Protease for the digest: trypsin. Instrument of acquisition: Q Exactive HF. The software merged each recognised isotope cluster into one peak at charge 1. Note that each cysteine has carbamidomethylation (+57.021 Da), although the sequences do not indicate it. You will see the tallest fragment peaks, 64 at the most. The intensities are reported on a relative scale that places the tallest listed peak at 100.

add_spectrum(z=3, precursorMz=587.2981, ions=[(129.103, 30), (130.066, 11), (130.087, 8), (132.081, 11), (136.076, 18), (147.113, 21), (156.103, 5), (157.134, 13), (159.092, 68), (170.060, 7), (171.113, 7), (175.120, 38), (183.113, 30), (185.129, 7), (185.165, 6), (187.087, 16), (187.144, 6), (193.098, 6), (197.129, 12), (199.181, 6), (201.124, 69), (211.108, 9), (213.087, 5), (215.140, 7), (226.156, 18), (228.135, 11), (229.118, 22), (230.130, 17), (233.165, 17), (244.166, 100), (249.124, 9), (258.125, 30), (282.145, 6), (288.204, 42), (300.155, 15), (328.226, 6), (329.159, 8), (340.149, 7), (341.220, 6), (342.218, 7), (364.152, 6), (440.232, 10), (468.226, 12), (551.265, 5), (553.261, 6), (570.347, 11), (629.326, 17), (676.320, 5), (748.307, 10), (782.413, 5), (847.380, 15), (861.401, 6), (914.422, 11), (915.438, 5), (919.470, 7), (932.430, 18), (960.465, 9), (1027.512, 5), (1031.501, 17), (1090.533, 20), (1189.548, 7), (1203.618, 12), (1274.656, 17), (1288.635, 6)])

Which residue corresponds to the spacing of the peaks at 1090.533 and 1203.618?
A difference of 113.085 is observed; it matches leucine or isoleucine (L/I), residue mass 113.084.

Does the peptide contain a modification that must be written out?
The answer is no.

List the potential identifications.
EVAWAIGNHEFYVPK
Conf.: very strong, 99%

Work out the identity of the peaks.
y2 at 244.166 | a2 at 201.124 | immonium W at 159.092 | y1-H2O at 129.103 | internal-AW at 258.125 | b2 at 229.118 | y1 at 147.113 | y9 at 1090.533 | immonium Y at 136.076 | y2-H2O at 226.156 | internal-AW-CO at 230.130 | y11 at 1274.656 | b3 at 300.155 | internal-AI-CO at 157.134 | y10 at 1203.618 | b4-H2O at 468.226 | internal-VP at 197.129 | b2-H2O at 211.108 | b9-H2O at 960.465 | y1-NH3 at 130.087 | internal-AWA at 329.159 | internal-VA at 171.113 | y7 at 919.470 | internal-AI at 185.129 | b3-H2O at 282.145 | y6 at 782.413

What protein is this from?
Calcineurin-like phosphoesterase (SRIMR7_00745, A0ABY3YSV6), residues 103 to 117.

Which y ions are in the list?
y1, y2, y6, y7, y9, y10 and y11.

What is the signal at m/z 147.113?
At m/z 147.113: y1, corresponding to the last residue (K), charge 1+.